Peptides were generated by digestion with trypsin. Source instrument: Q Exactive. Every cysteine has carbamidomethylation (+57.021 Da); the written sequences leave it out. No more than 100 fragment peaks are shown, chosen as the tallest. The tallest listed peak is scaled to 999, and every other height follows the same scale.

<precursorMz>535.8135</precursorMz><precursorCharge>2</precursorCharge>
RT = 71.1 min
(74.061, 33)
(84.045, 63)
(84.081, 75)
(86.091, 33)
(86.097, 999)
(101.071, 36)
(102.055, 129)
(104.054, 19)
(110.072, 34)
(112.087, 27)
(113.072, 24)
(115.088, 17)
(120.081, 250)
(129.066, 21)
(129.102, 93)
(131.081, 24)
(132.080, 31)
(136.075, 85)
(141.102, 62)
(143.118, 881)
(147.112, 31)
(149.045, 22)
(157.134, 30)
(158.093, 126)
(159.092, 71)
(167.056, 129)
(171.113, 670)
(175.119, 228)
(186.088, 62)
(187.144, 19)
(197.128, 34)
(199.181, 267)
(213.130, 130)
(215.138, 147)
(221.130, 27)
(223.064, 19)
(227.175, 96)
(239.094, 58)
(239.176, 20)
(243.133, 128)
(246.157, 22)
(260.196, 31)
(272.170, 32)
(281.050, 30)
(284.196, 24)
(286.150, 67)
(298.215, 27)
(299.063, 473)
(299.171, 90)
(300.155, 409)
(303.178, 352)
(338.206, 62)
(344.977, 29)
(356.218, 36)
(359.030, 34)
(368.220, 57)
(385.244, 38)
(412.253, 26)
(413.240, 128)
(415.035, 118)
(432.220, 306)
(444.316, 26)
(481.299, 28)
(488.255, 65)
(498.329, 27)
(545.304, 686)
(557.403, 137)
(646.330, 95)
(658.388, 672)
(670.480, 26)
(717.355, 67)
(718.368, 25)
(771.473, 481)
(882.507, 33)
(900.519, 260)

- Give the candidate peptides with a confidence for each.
  GLELLIEGAR [very strong]

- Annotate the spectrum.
  y1 (175.12), y2 (246.16), y3 (303.18), y4 (432.22), y5 (545.30), y6 (658.39), y7 (771.47), y8 (900.52), b2 (171.11), b3 (300.16), b4 (413.24), y1-NH3 (158.09), y3-NH3 (286.15), y8-H2O (882.51), a2 (143.12), a4 (385.24), int. GA-CO (101.07), int. GA (129.07), int. LL-CO (199.18), int. LE-CO (215.14), int. LL (227.18), int. LE (243.13), int. LEL-H2O (338.21), int. LEL (356.22), immonium E-H2O (84.05), immonium L/I (86.10), immonium E (102.06), immonium R-NH3 (112.09)

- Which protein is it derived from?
  PH domain-containing protein (DPMN_174406, A0A9D4E4K2), residues 62 to 71 (shared; other genes: 1).

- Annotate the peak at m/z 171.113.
  m/z 171.113 is labelled b2, which refers to the first 2 residues (GL), charge 1+.

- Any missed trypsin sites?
  No missed cleavages.